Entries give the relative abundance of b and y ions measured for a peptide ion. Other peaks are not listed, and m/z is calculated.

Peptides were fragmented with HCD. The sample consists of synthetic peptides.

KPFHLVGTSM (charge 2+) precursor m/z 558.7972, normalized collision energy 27
{150.058, 100} (y1)
{226.155, 7} (b2)
{237.090, 77} (y2)
{373.223, 6} (b3)
{440.756, 33} (b8^2+)
{484.272, 27} (b9^2+)
{510.282, 7} (b4)
{623.366, 18} (b5)
{722.435, 33} (b6)
{744.371, 12} (y7)
{779.456, 14} (b7)
{880.504, 32} (b8)
{891.439, 9} (y8)
{967.536, 16} (b9)
{988.492, 19} (y9)

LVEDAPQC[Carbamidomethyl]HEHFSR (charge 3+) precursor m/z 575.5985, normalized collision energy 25
{175.119, 1} (y1)
{213.160, 18} (b2)
{342.202, 2} (b3)
{409.219, 1} (y3)
{457.229, 2} (b4)
{528.266, 1} (b5)
{546.278, 2} (y4)
{599.265, 26} (y9^2+)
{634.783, 24} (y10^2+)
{692.297, 23} (y11^2+)
{732.322, 1} (b12^2+)
{756.818, 100} (y12^2+)
{806.352, 13} (y13^2+)
{812.380, 1} (y6)
{972.410, 1} (y7)

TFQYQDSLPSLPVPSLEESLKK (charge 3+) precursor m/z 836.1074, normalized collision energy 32
{147.113, 4} (y1)
{249.123, 17} (b2)
{275.208, 4} (y2)
{377.182, 21} (b3)
{388.292, 1} (y3)
{467.266, 1} (y8^2+)
{475.324, 7} (y4)
{515.793, 62} (y9^2+)
{540.245, 7} (b4)
{565.327, 2} (y10^2+)
{604.366, 7} (y5)
{613.853, 9} (y11^2+)
{668.304, 4} (b5)
{670.395, 5} (y12^2+)
{713.911, 1} (y13^2+)
{733.409, 8} (y6)
{762.438, 15} (y14^2+)
{783.331, 5} (b6)
{818.980, 1} (y15^2+)
{846.493, 7} (y7)
{870.363, 5} (b7)
{920.009, 1} (y17^2+)
{933.525, 10} (y8)
{983.447, 13} (b8)
{984.038, 1} (y18^2+)
{1030.578, 100} (y9)
{1065.570, 2} (y19^2+)
{1129.646, 7} (y10)
{1167.532, 3} (b10)
{1226.699, 73} (y11)
{1280.616, 2} (b11)
{1339.783, 3} (y12)
{1426.815, 4} (y13)
{1523.868, 20} (y14)

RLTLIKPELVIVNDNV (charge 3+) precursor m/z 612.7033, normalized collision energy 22
{118.086, 8} (y1)
{186.124, 1} (b3^2+)
{232.129, 10} (y2)
{347.156, 3} (y3)
{371.240, 2} (b3)
{461.199, 3} (y4)
{476.303, 2} (b8^2+)
{484.324, 3} (b4)
{532.845, 7} (b9^2+)
{560.267, 2} (y5)
{582.379, 41} (b10^2+)
{597.408, 34} (b5)
{638.921, 100} (b11^2+)
{688.455, 69} (b12^2+)
{725.503, 8} (b6)
{745.477, 26} (b13^2+)
{802.990, 61} (b14^2+)
{860.012, 25} (b15^2+)
{1163.751, 2} (b10)

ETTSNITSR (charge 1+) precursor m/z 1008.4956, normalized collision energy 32
{175.119, 100} (y1)
{262.151, 18} (y2)
{363.199, 29} (y3)
{476.283, 21} (y4)
{533.220, 29} (b5)
{646.304, 56} (b6)
{677.358, 29} (y6)
{879.453, 89} (y8)

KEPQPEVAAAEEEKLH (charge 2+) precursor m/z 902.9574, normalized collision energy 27
{156.077, 36} (y1)
{269.161, 15} (y2)
{397.256, 7} (y3)
{483.256, 16} (b4)
{661.833, 29} (y12^2+)
{774.389, 100} (y14^2+)
{825.423, 38} (b15^2+)
{838.910, 9} (y15^2+)
{926.458, 10} (y8)
{997.495, 16} (y9)
{1150.574, 8} (b11)
{1279.616, 6} (b12)
{1322.659, 37} (y12)
{1408.659, 6} (b13)

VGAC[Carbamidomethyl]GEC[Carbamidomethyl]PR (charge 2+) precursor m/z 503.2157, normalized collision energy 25
{157.097, 39} (b2)
{175.119, 17} (y1)
{228.134, 33} (b3)
{272.172, 15} (y2)
{388.165, 26} (b4)
{389.652, 64} (y6^2+)
{425.171, 63} (y7^2+)
{432.202, 29} (y3)
{453.681, 39} (y8^2+)
{561.245, 44} (y4)
{618.266, 100} (y5)
{778.297, 64} (y6)
{849.334, 27} (y7)
{906.356, 61} (y8)

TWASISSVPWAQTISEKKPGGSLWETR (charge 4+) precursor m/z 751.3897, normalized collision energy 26
{175.119, 8} (y1)
{276.167, 11} (y2)
{288.134, 95} (b2)
{359.171, 24} (b3)
{446.203, 10} (b4)
{492.260, 2} (y13^3+)
{501.754, 5} (y9^2+)
{559.287, 4} (b5)
{565.801, 4} (y10^2+)
{606.323, 5} (y16^3+)
{629.849, 3} (y11^2+)
{646.320, 2} (b6)
{694.370, 3} (y12^2+)
{704.373, 6} (y5)
{719.044, 7} (b20^3+)
{724.380, 100} (y19^3+)
{733.352, 16} (b7)
{737.886, 7} (y13^2+)
{757.402, 15} (y20^3+)
{786.413, 8} (y21^3+)
{791.405, 3} (y6)
{794.428, 11} (y14^2+)
{815.424, 29} (y22^3+)
{844.952, 9} (y15^2+)
{853.118, 7} (y23^3+)
{882.129, 6} (y24^3+)
{905.448, 5} (y8)
{905.808, 12} (y25^3+)
{908.981, 8} (y16^2+)
{944.500, 12} (y17^2+)
{1002.500, 16} (y9)
{1037.539, 6} (y18^2+)
{1086.066, 88} (y19^2+)
{1135.600, 5} (y20^2+)
{1222.632, 11} (y22^2+)

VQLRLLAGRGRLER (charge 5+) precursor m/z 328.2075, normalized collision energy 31
{175.119, 100} (y1)
{228.134, 8} (b2)
{281.835, 5} (y7^3+)
{287.177, 4} (y4^2+)
{304.162, 15} (y2)
{305.514, 42} (y8^3+)
{315.688, 27} (y5^2+)
{343.209, 55} (y9^3+)
{380.904, 96} (y10^3+)
{417.246, 23} (y3)
{422.249, 18} (y7^2+)
{457.768, 23} (y8^2+)
{470.632, 17} (y12^3+)
{513.318, 5} (y13^3+)
{514.310, 14} (y9^2+)
{570.852, 5} (y10^2+)

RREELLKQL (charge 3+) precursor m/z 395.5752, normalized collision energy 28
{132.102, 8} (y1)
{157.108, 1} (b2^2+)
{221.630, 2} (b3^2+)
{260.160, 2} (y2)
{286.151, 8} (b4^2+)
{313.210, 2} (b2)
{342.693, 9} (b5^2+)
{388.255, 1} (y3)
{399.235, 32} (b6^2+)
{442.252, 1} (b3)
{463.283, 100} (b7^2+)
{501.340, 1} (y4)
{527.312, 13} (b8^2+)
{571.295, 1} (b4)
{684.379, 1} (b5)
{797.463, 2} (b6)
{925.558, 1} (b7)

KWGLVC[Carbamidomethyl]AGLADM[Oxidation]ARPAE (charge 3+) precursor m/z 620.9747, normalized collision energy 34
{148.060, 21} (y1)
{219.098, 9} (y2)
{315.182, 4} (b2)
{316.150, 48} (y3)
{345.666, 7} (y6^2+)
{372.203, 3} (b3)
{372.697, 10} (b6^2+)
{403.179, 9} (y7^2+)
{408.215, 6} (b7^2+)
{436.726, 6} (b8^2+)
{438.698, 8} (y8^2+)
{472.251, 33} (y4)
{485.287, 25} (b4)
{495.240, 3} (y9^2+)
{543.289, 64} (y5)
{559.269, 2} (y11^2+)
{584.355, 44} (b5)
{690.324, 47} (y6)
{744.386, 25} (b6)
{773.387, 19} (b14^2+)
{805.351, 83} (y7)
{815.423, 11} (b7)
{857.432, 6} (b16^2+)
{872.445, 100} (b8)
{876.388, 85} (y8)
{985.529, 24} (b9)
{989.472, 10} (y9)
{1046.494, 16} (y10)
{1056.566, 5} (b10)
{1117.531, 4} (y11)
{1171.593, 4} (b11)